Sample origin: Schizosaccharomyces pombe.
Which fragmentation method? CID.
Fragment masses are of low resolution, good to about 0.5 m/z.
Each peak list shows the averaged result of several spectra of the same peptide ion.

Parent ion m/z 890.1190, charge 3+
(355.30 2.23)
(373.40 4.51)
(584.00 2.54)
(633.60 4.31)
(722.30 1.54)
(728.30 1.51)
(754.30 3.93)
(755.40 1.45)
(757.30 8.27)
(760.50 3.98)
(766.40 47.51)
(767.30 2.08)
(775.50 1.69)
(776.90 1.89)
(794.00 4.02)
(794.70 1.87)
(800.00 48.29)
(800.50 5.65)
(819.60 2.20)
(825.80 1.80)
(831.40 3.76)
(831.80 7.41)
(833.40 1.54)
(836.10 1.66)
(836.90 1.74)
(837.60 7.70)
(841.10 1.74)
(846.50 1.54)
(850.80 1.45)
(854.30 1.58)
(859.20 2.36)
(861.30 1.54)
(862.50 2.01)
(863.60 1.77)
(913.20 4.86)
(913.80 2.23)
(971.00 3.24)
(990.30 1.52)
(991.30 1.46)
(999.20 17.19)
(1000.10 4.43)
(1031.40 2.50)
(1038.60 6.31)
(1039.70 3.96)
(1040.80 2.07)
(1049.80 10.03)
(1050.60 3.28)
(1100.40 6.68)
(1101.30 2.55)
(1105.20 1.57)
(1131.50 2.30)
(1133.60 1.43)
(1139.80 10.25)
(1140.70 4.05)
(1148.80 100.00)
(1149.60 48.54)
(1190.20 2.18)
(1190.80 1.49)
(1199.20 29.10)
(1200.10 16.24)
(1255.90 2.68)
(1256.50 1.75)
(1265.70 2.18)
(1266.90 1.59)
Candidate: SAITPTTGDTSQQDVKPSTEHINLK
Estimated probability: 0.99
Modifications: none; Elemental formula: C112H186N32O43; Calculated mass: 2667.3352 Da; Matched intensity: 61%; Bond coverage: 10 of 24; Taxon: Schizosaccharomyces pombe; Order taken from the database: S1-A2, P5-T6, G8-D9, S11-D14, P17-K25
Marked peaks:
- 355.30: b4-H2O
- 373.40: b4
- 584.00: y10^2+
- 633.60: y11^2+
- 766.40: y21^3+
- 800.00: y22^3+
- 862.50: y15^2+
- 913.20: y16^2+
- 999.20: y18^2+
- 1038.60: y9
- 1039.70: y9 M+1
- 1049.80: y19^2+
- 1139.80: y21-H2O^2+ or b22-NH3^2+
- 1148.80: y21^2+
- 1199.20: y22^2+
- 1255.90: y23^2+
- 1265.70: y11